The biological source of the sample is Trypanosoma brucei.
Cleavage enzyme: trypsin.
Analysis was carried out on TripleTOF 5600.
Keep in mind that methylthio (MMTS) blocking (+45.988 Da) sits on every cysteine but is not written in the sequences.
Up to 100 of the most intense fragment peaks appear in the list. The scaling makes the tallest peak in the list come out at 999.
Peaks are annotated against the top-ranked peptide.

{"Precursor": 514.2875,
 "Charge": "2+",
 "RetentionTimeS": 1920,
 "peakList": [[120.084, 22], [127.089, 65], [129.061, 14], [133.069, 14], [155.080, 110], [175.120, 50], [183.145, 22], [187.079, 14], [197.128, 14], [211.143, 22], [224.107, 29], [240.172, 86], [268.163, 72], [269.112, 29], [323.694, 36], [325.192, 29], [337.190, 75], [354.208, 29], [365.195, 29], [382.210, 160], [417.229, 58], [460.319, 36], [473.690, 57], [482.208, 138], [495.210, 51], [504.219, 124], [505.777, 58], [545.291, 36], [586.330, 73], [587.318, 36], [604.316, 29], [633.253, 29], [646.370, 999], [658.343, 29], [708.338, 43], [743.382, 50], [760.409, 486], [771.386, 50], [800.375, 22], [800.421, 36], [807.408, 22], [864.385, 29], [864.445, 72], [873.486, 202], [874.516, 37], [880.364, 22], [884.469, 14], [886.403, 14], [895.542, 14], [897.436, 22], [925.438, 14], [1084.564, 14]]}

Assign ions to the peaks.
646.370 = y5 | 760.409 = y6 | 873.486 = y7 | 382.210 = b4 | 155.080 = b2 | 240.172 = a3 | 268.163 = b3 | 127.089 = a2 | 505.777 = parent-17^2+ | 175.120 = y1 | 743.382 = y6-17 | 323.694 = y5^2+ | 325.192 = PLN internal | 365.195 = b4-17 | 354.208 = a4 | 183.145 = PL-28 internal | 211.143 = PL internal

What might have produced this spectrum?
- GPLNPNFLR, probability 90%

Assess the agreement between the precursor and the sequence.
-0.6 ppm, based on a calculated m/z of 514.2878.